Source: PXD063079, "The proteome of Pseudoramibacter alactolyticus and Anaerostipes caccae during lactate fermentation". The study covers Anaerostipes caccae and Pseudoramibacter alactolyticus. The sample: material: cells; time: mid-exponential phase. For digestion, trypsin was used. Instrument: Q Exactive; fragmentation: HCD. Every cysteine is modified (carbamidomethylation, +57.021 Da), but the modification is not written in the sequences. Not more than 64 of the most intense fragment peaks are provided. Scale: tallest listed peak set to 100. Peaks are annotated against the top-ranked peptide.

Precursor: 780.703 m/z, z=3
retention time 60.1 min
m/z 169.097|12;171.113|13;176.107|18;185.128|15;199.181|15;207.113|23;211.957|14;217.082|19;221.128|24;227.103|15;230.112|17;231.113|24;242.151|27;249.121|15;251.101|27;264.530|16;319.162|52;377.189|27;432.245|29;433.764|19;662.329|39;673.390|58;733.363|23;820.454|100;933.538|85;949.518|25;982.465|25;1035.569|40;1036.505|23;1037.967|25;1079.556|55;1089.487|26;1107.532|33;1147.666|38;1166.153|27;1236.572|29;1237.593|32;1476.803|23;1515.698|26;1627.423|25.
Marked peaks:
- y6+, 662.329
- y7+ +A, 733.363
- y10+ +MTA, 1036.505
- y11+ +A, 1107.532
- y12+ +E, 1236.572
- y15+ +AAH, 1515.698
- b2+ +FT, 249.121
- b3+ +Q, 377.189
- b19++, 982.465
- y20-NH3++, 1037.967
- b2-H2O+, 231.113
- a2+, 221.128
- internal-VAA, 242.151
Assignment: FTQFAMVAAHEAMTAAGLDMAR (probable, 90%)
Modified residues: none
Formula: C101H158N28O30S3
Calculated mass: 2339.0861 Da
Share of listed intensity explained: 29%
Backbone bonds with an ion: 9 of 21
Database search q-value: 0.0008
Species: Pseudoramibacter alactolyticus